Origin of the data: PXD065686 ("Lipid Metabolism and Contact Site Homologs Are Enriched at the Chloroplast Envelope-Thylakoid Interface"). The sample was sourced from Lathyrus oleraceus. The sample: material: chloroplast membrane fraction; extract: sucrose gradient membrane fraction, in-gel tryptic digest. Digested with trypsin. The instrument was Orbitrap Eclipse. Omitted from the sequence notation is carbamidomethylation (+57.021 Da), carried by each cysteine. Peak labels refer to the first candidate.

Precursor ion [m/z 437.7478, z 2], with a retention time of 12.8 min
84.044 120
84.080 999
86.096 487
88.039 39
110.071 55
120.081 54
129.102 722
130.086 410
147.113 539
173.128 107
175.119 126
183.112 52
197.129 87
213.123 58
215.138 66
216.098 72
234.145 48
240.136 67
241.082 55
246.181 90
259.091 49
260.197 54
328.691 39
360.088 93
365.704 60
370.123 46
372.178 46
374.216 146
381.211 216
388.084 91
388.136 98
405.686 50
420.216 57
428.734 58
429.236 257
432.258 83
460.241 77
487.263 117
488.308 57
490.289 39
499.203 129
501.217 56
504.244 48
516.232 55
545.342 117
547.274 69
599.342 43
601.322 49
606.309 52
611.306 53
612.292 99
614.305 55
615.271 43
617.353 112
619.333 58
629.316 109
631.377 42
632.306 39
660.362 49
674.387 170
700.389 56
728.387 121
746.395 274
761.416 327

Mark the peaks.
84.044: imm E-H2O | 84.080: imm K-NH3 | 86.096: imm L/I | 129.102: y1-H2O | 130.086: y1-NH3 | 147.113: y1 | 240.136: b2-H2O | 246.181: y2 | 370.123: internal-EEE-H2O | 372.178: internal-EEL | 388.136: internal-EEE | 429.236: precursor-NH3^2+ | 488.308: y4 | 499.203: b4-NH3 | 516.232: b4 | 599.342: y5-H2O | 601.322: a5 | 611.306: b5-H2O | 612.292: b5-NH3 | 617.353: y5 | 629.316: b5 | 700.389: a6 | 728.387: b6 | 746.395: y6

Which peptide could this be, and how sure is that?
1) KEEELVK: confident, 99%